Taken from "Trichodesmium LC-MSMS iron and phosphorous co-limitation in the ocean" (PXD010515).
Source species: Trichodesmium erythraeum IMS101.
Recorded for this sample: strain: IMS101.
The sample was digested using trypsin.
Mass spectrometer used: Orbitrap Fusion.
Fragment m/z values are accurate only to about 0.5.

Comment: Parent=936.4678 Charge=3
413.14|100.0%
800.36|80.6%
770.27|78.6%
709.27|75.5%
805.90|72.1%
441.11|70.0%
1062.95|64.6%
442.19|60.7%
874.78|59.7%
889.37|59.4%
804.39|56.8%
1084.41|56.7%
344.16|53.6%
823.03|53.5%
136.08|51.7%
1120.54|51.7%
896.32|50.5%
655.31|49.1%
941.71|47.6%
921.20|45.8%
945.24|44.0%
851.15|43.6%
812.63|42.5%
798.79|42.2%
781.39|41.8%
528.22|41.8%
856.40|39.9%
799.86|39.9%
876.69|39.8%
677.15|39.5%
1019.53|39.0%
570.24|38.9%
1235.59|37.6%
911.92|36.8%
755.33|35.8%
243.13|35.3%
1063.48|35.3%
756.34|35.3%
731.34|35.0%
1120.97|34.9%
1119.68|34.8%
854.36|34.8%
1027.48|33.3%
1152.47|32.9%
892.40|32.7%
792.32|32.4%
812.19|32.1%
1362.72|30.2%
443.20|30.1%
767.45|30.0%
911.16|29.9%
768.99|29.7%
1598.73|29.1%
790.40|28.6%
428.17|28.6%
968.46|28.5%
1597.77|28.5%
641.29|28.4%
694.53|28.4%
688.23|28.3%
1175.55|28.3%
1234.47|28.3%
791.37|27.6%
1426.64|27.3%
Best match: [Gln->pyro-Glu]-QTDLENATEIIAVDEVAHRPLM[Oxidation]QSK, 90%
Modifications: cyclisation to pyroglutamate on the N-terminus and oxidation on M22; Elemental formula: C119H195N33O43S; Mass error: +0.3 ppm; Intensity explained: 22%; Cleavages seen: 9 of 24; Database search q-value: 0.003; Taxon: Trichodesmium erythraeum; Measured neutral mass: 2806.382 Da; Residues the ladder does not order: Q1-L4, A12-V13, D14-L21, M22-K25
Identified fragments: 1426.64 is y12, 798.79 is y14 2+, 911.92 is y16 2+, 1027.48 is y18 2+, 1062.95 is y19 2+, 1119.68 is y20 2+, 441.11 is b4, 570.24 is b5, 755.33 is b7, 856.40 is b8, 767.45 is b21 3+, 968.46 is b9-NH3, 804.39 is b15-H2O 2+, 1597.77 is a15, 1175.55 is y21-NH3 2+ or y21-H2O 2+